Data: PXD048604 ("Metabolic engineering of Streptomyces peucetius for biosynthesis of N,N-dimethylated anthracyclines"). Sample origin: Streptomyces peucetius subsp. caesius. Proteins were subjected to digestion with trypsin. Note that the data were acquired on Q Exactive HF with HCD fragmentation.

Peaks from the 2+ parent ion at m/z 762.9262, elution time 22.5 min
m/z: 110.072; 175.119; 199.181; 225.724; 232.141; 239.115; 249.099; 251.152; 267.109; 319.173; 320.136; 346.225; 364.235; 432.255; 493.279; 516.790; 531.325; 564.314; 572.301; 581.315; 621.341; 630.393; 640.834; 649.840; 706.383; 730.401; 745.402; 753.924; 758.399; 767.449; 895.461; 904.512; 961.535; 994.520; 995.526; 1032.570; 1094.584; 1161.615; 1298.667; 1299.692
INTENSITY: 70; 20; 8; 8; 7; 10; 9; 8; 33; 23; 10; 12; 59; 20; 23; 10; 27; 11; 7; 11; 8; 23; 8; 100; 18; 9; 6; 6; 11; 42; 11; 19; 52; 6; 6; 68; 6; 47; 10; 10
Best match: LLHEAGHHVVISGR
Probability correct: 0.99
Chemical formula: C67H109N23O18
Error: +3.8 ppm
Bonds covered: 13 of 13
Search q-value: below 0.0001
Neutral mass: 1523.838 Da
Order not shown by the fragments: none
Identified fragments:
175.119	y1
232.141	y2
319.173	y3
432.255	y4
531.325	y5
630.393	y6
767.449	y7
904.512	y8
961.535	y9
1032.570	y10
516.790	y10^2
1161.615	y11
581.315	y11^2
1298.667	y12
649.840	y12^2
706.383	y13^2
364.235	b3
493.279	b4
564.314	b5
621.341	b6
758.399	b7
895.461	b8
994.520	b9
572.301	y11-H2O^2
640.834	y12-H2O^2
346.225	b3-H2O
199.181	a2
730.401	a7
753.924	p-H2O^2
239.115	HE-CO internal
249.099	HE-H2O internal
251.152	LH internal
267.109	HE internal
110.072	immonium H
995.526	b9 M+1